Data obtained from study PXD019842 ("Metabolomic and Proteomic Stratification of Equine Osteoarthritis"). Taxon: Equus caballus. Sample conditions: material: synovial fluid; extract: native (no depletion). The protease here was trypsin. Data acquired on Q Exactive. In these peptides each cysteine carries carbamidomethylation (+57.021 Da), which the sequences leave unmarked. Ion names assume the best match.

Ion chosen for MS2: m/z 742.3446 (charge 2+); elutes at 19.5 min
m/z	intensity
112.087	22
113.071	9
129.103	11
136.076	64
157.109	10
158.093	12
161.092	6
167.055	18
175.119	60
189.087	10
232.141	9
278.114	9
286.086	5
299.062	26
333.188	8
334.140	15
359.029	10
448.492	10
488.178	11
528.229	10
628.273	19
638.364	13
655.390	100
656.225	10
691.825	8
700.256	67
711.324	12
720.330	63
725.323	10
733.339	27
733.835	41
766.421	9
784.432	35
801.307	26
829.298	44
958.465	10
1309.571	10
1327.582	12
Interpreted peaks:
112.09 → imm. R-NH3
136.08 → imm. Y
157.11 → y1-H2O
158.09 → y1-NH3
161.09 → a2
175.12 → y1
189.09 → b2
232.14 → y2
278.11 → internal-YN
333.19 → y3
334.14 → b3-H2O
638.36 → y6-NH3
655.39 → y6
691.83 → y12²⁺
700.26 → b6
733.34 → precursor-H2O²⁺
733.84 → precursor-NH3²⁺
766.42 → y7-H2O
784.43 → y7
801.31 → a7
829.30 → b7
1309.57 → b12
Top hit: TSYNPDEPPKTGR with a sodium ion in place of a proton (+21.982 Da) (unlocalised) 90%
Organism: Equus caballus | Measured neutral mass: 1482.675 Da